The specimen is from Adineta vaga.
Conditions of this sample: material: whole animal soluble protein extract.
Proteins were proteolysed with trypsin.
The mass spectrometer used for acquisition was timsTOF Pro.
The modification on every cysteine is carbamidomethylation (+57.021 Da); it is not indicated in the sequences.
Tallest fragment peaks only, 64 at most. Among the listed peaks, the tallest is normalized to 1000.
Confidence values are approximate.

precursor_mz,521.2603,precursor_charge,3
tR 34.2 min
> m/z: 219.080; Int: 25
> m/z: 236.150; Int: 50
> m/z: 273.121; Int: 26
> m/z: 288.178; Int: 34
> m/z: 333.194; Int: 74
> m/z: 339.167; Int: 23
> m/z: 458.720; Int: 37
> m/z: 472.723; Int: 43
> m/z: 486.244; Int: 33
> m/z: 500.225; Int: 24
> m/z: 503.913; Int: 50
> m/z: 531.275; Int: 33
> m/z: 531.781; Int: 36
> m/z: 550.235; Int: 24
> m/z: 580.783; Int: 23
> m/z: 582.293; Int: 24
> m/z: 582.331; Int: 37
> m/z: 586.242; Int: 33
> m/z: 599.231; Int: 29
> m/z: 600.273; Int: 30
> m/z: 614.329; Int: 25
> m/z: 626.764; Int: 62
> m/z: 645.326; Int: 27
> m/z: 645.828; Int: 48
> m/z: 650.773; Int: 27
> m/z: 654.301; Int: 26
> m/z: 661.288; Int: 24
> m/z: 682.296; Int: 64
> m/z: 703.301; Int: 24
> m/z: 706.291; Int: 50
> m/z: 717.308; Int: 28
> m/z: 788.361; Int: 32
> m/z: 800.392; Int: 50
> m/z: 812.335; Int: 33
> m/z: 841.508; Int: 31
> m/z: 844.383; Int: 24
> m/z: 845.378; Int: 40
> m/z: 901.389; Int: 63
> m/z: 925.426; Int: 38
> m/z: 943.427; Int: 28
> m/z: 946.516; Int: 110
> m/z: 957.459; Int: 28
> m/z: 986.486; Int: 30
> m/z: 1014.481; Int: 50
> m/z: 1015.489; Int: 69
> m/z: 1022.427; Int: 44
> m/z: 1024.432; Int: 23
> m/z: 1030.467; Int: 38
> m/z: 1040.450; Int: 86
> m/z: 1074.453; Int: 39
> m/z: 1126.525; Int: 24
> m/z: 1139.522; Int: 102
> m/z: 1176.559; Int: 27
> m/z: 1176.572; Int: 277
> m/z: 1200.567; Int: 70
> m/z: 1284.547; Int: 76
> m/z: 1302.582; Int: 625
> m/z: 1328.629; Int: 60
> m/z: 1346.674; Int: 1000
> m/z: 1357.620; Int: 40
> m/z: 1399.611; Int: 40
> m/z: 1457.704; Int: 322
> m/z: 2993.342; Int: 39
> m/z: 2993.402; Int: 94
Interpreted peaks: 273.121 b3, 333.194 y2, 531.275 y8++, 531.781 y8++ M+1, 550.235 b10-NH3++, 599.231 b6-NH3, 645.326 y10++, 717.308 b7, 946.516 y7, 1176.559 y9, 1346.674 y11, 1457.704 y12-NH3
Potential peptides: {"SQGIDDTRENIWK": "99%"}
Modified residues: none
Chemical formula: C66H104N20O24
Calculated monoisotopic mass: 1560.7532 Da
Precursor mass error: +3.7 ppm
Share of listed intensity explained: 37%
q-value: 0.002